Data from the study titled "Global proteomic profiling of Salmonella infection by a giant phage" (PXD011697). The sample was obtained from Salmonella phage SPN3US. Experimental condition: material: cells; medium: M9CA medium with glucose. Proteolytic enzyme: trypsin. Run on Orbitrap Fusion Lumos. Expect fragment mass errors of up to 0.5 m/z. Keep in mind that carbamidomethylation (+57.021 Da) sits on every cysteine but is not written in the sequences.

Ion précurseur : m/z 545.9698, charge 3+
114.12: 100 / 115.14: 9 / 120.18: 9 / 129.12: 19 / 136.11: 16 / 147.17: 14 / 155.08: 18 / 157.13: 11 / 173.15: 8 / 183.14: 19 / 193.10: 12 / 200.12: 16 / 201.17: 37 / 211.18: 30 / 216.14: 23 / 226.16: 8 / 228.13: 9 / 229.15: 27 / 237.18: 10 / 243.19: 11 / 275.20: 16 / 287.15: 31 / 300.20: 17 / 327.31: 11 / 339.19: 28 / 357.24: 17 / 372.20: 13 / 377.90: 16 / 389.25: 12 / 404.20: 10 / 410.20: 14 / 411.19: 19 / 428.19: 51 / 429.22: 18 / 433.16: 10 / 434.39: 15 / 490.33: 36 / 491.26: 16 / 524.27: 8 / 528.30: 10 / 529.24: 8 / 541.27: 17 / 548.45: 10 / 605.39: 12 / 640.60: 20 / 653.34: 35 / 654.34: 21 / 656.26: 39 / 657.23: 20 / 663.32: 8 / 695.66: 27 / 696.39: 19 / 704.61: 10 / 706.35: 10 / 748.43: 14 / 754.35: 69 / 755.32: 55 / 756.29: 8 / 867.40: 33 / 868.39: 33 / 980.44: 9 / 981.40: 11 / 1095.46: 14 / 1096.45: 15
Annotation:
114.12: a1+
129.12: y1-H2O+
136.11: immonium Y
147.17: y1+
201.17: a2+
211.18: b2-H2O+
229.15: b2+
275.20: y2+
327.31: y5++
339.19: b3-H2O+
357.24: b3+
372.20: y3-NH3+
377.90: y6++
389.25: y3+
410.20: b4-H2O+
411.19: b4-NH3+
428.19: b4+
429.22: b4+ isotope
434.39: y7++
490.33: y4+
524.27: b5-NH3+
541.27: b5+
548.45: y9++
640.60: y11++
653.34: y5+
656.26: b6+
657.23: b6+ isotope
704.61: y12++
754.35: y6+
867.40: y7+
980.44: y8+
1095.46: y9+
Match: (ac)-VSQALDILTYTNKK
Probability: 90%
Modified residues: acetylation on the N-terminus; Molecular formula: C73H122N18O24; Precursor mass error: -0.2 ppm; Cleavages seen: 12 of 13; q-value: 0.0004; Observed mass: 1634.888 Da; Order not shown by the fragments: V1-S2